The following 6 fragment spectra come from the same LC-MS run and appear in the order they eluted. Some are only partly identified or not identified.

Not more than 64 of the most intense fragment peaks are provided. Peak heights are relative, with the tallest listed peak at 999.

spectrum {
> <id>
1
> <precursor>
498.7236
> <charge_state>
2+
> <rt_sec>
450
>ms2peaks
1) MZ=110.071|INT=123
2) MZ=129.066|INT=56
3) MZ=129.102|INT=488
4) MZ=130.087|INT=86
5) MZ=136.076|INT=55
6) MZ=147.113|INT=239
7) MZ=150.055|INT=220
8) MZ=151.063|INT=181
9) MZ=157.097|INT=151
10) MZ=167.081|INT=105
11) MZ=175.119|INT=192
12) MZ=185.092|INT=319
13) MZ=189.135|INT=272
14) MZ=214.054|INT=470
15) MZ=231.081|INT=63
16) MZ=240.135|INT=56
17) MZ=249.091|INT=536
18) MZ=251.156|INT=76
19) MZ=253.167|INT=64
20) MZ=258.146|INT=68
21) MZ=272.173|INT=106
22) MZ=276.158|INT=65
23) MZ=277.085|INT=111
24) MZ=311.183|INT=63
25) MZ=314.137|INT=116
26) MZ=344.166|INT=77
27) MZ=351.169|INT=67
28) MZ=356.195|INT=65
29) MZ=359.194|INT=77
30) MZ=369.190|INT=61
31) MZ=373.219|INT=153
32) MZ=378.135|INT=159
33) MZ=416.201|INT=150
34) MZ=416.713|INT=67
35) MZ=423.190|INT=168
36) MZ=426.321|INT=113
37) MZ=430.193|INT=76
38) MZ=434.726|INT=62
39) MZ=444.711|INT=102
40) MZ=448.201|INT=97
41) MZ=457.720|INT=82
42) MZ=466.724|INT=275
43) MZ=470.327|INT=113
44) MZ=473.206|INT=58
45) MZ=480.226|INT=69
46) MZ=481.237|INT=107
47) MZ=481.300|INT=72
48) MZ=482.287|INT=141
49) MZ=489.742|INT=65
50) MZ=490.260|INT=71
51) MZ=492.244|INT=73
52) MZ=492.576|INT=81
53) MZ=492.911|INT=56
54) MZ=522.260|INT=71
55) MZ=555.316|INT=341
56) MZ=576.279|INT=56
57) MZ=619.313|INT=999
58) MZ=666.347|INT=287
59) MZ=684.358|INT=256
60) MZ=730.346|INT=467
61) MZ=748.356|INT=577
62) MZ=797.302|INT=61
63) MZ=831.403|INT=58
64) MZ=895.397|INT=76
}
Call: TM(ox)EPVM(ox)EK 0.99
Elemental formula: C40H69N9O16S2
Monoisotopic mass: 995.4304 Da
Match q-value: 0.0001
From protein: Aspartokinase (lysC, Q6LYH4)
Taxon: Methanococcus maripaludis
Marked peaks:
mz,ion
147.113,y1
276.158,y2
423.190,y3
522.260,y4
619.313,y5
748.356,y6
895.397,y7
448.201,y7++
249.091,b2
378.135,b3
129.102,y1-H2O
130.087,y1-NH3
258.146,y2-H2O
359.194,y3-CH4SO
555.316,y5-CH4SO
684.358,y6-CH4SO
730.346,y6-H2O
416.201,y7-CH4SO++
185.092,b2-CH4SO
231.081,b2-H2O
314.137,b3-CH4SO
466.724,p-CH4SO++
344.166,int(PVM(ox))
473.206,int(M(ox)EPV)

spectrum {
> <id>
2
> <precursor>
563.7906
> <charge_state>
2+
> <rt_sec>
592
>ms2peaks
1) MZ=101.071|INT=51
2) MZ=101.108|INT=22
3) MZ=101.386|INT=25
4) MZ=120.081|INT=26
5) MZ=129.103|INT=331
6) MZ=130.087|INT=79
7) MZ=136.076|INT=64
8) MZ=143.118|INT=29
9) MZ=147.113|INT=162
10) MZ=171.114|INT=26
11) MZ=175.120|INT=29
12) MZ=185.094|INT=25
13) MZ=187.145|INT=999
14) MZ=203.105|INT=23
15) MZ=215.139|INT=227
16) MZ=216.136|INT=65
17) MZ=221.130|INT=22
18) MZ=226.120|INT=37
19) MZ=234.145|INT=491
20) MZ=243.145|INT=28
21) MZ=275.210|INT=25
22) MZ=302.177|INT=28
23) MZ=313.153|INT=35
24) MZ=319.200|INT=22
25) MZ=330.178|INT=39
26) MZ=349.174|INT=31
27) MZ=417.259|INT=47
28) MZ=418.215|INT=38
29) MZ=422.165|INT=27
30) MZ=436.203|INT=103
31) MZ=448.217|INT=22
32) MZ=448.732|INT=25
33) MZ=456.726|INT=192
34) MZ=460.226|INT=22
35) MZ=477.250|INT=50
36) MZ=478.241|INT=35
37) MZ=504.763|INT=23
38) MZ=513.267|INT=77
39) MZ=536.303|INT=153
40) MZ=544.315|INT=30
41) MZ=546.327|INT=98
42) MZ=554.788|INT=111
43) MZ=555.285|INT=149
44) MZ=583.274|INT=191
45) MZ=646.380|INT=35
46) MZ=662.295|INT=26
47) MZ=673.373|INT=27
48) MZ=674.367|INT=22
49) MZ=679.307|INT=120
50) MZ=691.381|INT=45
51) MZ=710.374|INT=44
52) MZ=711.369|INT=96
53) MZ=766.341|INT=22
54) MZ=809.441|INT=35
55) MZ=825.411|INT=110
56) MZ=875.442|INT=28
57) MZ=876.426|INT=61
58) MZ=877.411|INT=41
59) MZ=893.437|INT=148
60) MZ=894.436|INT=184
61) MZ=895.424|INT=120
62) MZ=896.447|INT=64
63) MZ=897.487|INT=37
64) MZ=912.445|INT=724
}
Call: TLSNKFSDSK 0.99
Elemental formula: C48H79N13O18
Monoisotopic mass: 1125.5666 Da
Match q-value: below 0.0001
From protein: Indolepyruvate oxidoreductase subunit IorA (iorA1, Q6M0F5)
Taxon: Methanococcus maripaludis
Marked peaks:
mz,ion
147.113,y1
234.145,y2
349.174,y3
436.203,y4
583.274,y5
711.369,y6
825.411,y7
912.445,y8
456.726,y8++
513.267,y9++
215.139,b2
544.315,b5
691.381,b6
893.437,b8
129.103,y1-H2O
130.087,y1-NH3
216.136,y2-H2O
894.436,y8-H2O
895.424,y8-NH3
448.217,y8-NH3++
673.373,b6-H2O
187.145,a2
554.788,p-H2O++
243.145,int(NK)
330.178,int(SNK)
477.250,int(SNKF)
101.108,imm(K)
120.081,imm(F)
555.285,p-H2O++ isotope

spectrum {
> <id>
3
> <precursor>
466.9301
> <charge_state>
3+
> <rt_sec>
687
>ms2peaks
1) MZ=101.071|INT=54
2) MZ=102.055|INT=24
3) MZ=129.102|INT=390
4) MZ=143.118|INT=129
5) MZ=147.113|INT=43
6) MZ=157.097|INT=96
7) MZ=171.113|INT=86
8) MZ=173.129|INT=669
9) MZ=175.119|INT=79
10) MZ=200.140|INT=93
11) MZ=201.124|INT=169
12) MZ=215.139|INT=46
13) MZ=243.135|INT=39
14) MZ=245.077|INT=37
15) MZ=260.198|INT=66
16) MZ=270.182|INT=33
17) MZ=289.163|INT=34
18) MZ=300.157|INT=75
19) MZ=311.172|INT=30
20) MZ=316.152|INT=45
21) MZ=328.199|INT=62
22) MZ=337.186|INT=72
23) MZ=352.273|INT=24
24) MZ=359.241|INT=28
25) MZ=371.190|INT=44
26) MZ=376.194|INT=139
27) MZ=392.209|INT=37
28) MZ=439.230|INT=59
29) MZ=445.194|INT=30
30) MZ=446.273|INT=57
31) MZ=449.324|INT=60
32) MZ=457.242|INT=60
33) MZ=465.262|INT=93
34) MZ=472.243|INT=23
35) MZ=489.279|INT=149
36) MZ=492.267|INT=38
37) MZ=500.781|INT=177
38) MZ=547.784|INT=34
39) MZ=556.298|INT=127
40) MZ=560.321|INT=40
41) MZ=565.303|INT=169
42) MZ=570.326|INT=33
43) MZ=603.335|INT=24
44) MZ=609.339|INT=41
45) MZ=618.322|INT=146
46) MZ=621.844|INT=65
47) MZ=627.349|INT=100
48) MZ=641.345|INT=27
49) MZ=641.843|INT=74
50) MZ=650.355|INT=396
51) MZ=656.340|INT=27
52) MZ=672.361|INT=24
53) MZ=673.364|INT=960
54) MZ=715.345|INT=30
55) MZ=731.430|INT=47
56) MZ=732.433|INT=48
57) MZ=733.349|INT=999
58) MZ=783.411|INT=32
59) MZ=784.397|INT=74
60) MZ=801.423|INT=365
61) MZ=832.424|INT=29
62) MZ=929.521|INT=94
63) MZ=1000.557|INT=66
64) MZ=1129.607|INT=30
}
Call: VVAATNADLAQAVR 0.50
Marked peaks:
mz,ion
175.119,y1
1129.607,y11
565.303,y11++
650.355,y13++
270.182,b3
627.349,b7
328.199,y3-NH3
641.345,y13-H2O++
641.843,y13-NH3++
609.339,b7-H2O
101.071,imm(Q)

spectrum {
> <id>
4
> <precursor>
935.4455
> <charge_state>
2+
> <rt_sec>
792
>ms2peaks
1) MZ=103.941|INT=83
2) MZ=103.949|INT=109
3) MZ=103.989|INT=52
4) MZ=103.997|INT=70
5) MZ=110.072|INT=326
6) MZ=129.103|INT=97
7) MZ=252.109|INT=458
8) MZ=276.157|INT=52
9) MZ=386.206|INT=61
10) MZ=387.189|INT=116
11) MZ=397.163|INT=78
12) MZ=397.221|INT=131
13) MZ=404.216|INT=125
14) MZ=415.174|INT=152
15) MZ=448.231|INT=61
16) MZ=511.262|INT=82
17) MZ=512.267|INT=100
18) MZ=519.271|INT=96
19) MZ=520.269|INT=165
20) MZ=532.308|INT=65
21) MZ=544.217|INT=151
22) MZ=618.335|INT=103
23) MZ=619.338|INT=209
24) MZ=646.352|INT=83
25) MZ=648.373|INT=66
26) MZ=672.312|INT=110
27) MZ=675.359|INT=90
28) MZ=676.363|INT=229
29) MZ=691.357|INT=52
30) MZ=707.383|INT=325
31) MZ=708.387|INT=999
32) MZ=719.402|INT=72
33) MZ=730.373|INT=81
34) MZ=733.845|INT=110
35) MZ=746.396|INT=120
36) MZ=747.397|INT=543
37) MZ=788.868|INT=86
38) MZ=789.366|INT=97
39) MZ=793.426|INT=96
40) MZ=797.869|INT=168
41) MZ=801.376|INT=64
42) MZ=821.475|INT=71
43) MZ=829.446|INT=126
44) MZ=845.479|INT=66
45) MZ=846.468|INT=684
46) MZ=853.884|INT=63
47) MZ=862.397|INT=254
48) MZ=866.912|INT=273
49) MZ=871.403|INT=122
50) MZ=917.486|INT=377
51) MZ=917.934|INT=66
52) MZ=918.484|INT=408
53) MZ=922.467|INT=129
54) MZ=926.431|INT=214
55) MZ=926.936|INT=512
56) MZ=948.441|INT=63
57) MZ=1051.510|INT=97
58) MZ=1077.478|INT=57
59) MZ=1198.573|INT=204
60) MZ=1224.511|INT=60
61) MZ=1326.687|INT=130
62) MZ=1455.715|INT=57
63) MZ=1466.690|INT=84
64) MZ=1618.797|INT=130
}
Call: HNYEKFEEFNKQEK 0.99
Elemental formula: C84H120N22O27
Monoisotopic mass: 1868.8693 Da
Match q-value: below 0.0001
From protein: Succinate-CoA ligase (ADP-forming), beta chain (sucC, Q6LY86)
Taxon: Methanococcus maripaludis
Marked peaks:
mz,ion
276.157,y2
404.216,y3
532.308,y4
646.352,y5
793.426,y6
922.467,y7
1051.510,y8
1198.573,y9
1326.687,y10
1455.715,y11
1618.797,y12
866.912,y13++
252.109,b2
415.174,b3
544.217,b4
672.312,b5
1077.478,b8
1224.511,b9
1466.690,b11
733.845,b11++
797.869,b12++
862.397,b13++
129.103,y1-H2O
386.206,y3-H2O
387.189,y3-NH3
397.163,b3-H2O
801.376,b6-H2O
788.868,b12-H2O++
789.366,b12-NH3++
853.884,b13-NH3++
926.431,p-H2O++
926.936,p-NH3++
110.072,imm(H)

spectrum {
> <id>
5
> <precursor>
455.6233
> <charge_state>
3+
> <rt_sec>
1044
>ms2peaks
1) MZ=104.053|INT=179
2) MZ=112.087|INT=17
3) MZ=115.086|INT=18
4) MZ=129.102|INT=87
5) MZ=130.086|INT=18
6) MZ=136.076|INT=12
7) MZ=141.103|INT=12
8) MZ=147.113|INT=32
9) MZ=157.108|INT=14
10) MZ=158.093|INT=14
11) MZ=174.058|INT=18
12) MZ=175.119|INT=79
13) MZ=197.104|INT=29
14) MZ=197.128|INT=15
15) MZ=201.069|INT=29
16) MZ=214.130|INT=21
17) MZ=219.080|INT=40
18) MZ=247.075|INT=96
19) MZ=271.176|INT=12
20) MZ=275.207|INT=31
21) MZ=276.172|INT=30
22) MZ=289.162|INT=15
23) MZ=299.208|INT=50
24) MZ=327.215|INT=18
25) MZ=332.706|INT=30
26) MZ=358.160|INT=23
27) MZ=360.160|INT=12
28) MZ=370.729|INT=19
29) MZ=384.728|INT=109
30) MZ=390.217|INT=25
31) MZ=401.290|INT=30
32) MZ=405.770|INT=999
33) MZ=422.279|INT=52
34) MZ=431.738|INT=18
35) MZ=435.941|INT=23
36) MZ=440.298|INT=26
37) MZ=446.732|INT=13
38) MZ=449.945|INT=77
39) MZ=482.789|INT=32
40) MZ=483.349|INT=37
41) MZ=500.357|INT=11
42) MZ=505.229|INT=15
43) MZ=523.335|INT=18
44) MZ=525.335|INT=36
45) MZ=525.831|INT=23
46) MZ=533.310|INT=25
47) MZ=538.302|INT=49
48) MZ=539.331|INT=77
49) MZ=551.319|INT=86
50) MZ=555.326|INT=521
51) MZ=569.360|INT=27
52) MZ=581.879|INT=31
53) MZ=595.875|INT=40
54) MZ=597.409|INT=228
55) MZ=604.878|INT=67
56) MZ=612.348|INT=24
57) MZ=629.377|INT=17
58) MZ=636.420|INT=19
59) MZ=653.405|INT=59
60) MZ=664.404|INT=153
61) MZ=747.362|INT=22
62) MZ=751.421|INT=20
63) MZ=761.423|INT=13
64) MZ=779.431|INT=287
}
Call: RAVLDGRPVIIR 0.99
Elemental formula: C60H109N21O15
Monoisotopic mass: 1363.8412 Da
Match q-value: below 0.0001
From protein: Phosphoesterase, RecJ-like:RNA binding S1:OB-fold nucleic acid binding domain Related protein (MMP1314, Q6LXN5)
Taxon: Methanococcus maripaludis
Marked peaks:
mz,ion
175.119,y1
401.290,y3
500.357,y4
597.409,y5
299.208,y5++
405.770,y7++
569.360,y10++
604.878,y11++
327.215,b3
440.298,b4
555.326,b5
612.348,b6
384.728,b7++
482.789,b9++
539.331,b10++
595.875,b11++
157.108,y1-H2O
158.093,y1-NH3
271.176,y2-NH3
538.302,b5-NH3
751.421,b7-NH3
449.945,p-NH3+++
197.128,int(PV)
214.130,int(GR)
112.087,imm(R-NH3)
Probable co-eluting peptide: MDIEFKK (2+, m/z 455.74): y1 147.113, b2 247.075, y2 275.207, b3 360.160, y3 422.279, y4 551.319, y5 664.404, y6 779.431

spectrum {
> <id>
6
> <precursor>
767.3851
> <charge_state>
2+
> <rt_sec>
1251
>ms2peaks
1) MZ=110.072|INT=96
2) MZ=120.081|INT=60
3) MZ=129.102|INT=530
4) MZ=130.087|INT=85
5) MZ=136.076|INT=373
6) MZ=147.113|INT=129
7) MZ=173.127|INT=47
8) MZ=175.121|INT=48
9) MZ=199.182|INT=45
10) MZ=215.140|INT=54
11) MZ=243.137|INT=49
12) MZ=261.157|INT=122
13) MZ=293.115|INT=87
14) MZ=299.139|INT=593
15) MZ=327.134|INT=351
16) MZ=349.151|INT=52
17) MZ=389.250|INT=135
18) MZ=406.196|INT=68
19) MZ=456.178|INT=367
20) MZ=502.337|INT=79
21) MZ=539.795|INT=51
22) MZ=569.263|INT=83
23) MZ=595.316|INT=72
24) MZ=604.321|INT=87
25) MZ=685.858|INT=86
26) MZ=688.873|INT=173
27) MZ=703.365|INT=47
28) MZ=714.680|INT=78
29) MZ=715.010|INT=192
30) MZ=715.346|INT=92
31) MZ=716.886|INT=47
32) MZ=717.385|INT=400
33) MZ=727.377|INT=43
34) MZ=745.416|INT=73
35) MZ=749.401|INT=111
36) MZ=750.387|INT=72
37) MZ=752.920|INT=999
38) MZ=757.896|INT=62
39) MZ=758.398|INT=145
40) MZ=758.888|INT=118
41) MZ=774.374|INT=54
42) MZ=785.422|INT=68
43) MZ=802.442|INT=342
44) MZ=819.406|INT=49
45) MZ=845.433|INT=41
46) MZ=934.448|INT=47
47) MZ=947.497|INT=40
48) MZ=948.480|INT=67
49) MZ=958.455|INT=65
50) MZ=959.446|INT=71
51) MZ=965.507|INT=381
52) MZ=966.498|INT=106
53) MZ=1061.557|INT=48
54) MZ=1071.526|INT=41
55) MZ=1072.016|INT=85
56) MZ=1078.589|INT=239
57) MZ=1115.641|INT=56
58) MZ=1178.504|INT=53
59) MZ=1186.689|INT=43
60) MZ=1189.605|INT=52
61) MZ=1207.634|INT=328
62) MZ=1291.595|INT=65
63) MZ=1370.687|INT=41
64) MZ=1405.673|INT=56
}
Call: YYELYGNEIKNK 0.99
Elemental formula: C71H104N16O22
Monoisotopic mass: 1532.7511 Da
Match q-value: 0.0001
From protein: NurA domain-containing protein (MMP1209, Q6LXY5)
Taxon: Methanococcus maripaludis
Marked peaks:
mz,ion
147.113,y1
261.157,y2
389.250,y3
502.337,y4
745.416,y6
802.442,y7
965.507,y8
1078.589,y9
539.795,y9++
1207.634,y10
604.321,y10++
1370.687,y11
685.858,y11++
327.134,b2
456.178,b3
569.263,b4
129.102,y1-H2O
130.087,y1-NH3
785.422,y7-NH3
947.497,y8-H2O
948.480,y8-NH3
1061.557,y9-NH3
595.316,y10-H2O++
299.139,a2
215.140,int(EL-CO)
243.137,int(EL)
293.115,int(YE)
406.196,int(YEL)
136.076,imm(Y)

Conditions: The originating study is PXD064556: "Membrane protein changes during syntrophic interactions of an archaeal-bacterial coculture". Species listed for the study: Nitratidesulfovibrio vulgaris str. Hildenborough and Methanococcus maripaludis S2. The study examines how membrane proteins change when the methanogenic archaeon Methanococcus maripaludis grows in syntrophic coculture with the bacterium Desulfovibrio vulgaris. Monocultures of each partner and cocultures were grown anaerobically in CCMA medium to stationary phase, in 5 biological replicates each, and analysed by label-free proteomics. Recorded for this sample: treatment: monoculture; material: whole cells; medium: CCMA medium, anaerobic, 37 °C; time: stationary phase. For digestion, trypsin was used. Spectra from Orbitrap Exploris 480, fragmentation method HCD.